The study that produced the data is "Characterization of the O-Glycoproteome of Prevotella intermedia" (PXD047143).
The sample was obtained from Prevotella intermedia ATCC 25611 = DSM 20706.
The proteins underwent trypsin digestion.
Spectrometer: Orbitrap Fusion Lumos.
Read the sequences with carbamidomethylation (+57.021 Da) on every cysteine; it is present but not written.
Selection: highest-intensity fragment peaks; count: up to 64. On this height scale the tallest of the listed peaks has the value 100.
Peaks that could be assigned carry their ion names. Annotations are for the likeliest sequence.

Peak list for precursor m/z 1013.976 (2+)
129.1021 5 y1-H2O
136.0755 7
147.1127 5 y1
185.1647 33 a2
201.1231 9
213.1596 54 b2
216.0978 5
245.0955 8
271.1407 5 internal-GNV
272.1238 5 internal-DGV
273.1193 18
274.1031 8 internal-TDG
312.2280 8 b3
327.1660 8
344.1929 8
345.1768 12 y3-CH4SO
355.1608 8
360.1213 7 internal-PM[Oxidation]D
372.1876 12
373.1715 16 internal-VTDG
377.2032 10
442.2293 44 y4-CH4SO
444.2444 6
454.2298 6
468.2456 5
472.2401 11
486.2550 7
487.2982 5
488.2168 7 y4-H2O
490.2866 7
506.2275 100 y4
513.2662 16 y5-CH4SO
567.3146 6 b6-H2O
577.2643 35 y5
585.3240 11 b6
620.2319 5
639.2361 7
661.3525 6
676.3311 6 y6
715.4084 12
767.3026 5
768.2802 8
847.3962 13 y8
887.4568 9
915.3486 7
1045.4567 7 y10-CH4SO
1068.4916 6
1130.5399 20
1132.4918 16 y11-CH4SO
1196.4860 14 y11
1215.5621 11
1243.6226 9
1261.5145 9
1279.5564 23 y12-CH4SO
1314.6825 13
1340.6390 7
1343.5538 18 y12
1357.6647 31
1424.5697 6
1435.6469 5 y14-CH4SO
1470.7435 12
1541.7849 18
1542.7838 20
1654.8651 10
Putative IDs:
#1 IVVTDGVFSM[Oxidation]DGNVAPM[Oxidation]DK	99%
Elemental formula: C86H139N21O31S2
Calculated mass: 2025.9387 Da
Matched intensity: 56%
Cleavages seen: 10 of 18
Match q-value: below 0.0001
Protein's organism: Prevotella intermedia
Order taken from the database: I1-V2, T4-G6, S9-D11, G12-N13, P16-D18
Further peaks fit a co-eluting peptide: TNGVIAININEGDEVVNVR (2+, m/z 1013.53): b2 216.10, b3 273.12, b4 372.19, y4 487.30, y6 715.41, y8 887.46, y10 1130.54, y11 1243.62, y12 1357.66, y13 1470.74, y14 1541.78, y15 1654.87